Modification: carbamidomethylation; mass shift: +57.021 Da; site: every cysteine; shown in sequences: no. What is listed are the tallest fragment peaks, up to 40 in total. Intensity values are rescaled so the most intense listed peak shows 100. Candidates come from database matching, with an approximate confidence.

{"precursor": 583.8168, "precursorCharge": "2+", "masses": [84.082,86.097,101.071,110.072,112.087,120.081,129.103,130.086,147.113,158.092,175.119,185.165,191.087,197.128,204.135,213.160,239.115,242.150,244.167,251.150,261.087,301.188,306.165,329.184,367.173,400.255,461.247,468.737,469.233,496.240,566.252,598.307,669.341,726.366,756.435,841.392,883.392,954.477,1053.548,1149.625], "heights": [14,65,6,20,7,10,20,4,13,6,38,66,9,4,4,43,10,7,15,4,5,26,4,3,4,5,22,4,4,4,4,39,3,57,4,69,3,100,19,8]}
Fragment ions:
954.477 y10
841.392 y9
185.165 a2
86.097 L/I immonium
726.366 y8
213.160 b2
598.307 y6
175.119 y1
461.247 y5
110.072 H immonium
1053.548 y11
112.087 R-NH3 immonium
158.092 y1-NH3
468.737 y10-H2O++
469.233 y10-NH3++
669.341 y7
Suggested sequence: IVIDGAHGAASR
Estimated probability: 0.99
Close rivals: none in contention
Elemental formula: C49H83N17O16
Calculated mass: 1165.6204 Da
Mass error: -1.1 ppm
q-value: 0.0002
Measured neutral mass: 1165.619 Da

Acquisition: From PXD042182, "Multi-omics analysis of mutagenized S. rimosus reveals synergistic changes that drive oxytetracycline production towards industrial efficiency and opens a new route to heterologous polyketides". Taxonomy: Streptomyces rimosus subsp. rimosus. Experimental condition: material: cells. Cleavage enzyme: trypsin. The instrument in this experiment was Q Exactive HF. Note that fragments of known charge are reported as if singly charged.